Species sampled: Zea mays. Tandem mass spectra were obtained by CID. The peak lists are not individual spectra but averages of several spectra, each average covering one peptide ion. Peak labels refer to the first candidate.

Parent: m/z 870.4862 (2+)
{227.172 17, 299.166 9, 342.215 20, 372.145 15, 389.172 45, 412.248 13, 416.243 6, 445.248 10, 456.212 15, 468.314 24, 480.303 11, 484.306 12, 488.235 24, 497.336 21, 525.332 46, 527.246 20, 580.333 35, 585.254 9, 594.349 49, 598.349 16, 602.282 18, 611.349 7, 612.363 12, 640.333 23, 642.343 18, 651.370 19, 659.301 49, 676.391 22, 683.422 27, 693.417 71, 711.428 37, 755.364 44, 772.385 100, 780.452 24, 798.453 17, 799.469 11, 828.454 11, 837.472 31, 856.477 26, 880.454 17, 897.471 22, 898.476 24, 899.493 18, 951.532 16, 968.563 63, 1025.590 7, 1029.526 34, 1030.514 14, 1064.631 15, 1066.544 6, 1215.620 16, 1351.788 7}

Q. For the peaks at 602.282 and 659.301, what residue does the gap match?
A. A residue mass of 57.021, that of glycine (G), matches the observed gap of 57.019.

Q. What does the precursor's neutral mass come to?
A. Subtract 1.00728 from the m/z and multiply the result by 2: 1738.958 Da.

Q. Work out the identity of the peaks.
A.
772.385: y8
693.417: b7-H2O
968.563: b10
594.349: b6-H2O
659.301: y7
525.332: b5
389.172: y4
755.364: y8-NH3
711.428: b7
1029.526: y11
837.472: b9-H2O
488.235: y5
780.452: b8-H2O
497.336: a5
602.282: y6
798.453: b8
227.172: b2
951.532: b10-NH3
1215.620: y13
1064.631: b11-NH3
372.145: y4-NH3
1030.514: y11 13C
412.248: int INIA
612.363: b6
799.469: b8 13C
299.166: int NIA
585.254: y6-NH3
1351.788: b14

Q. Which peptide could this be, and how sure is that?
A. IINIASVSGIIGNVGQAN
ID confidence: high, 98%

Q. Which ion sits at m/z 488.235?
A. For m/z 488.235, the assignment is y5: the last 5 residues (VGQAN), charge 1+.

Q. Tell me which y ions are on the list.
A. y4, y5, y6, y7, y8, y11 and y13.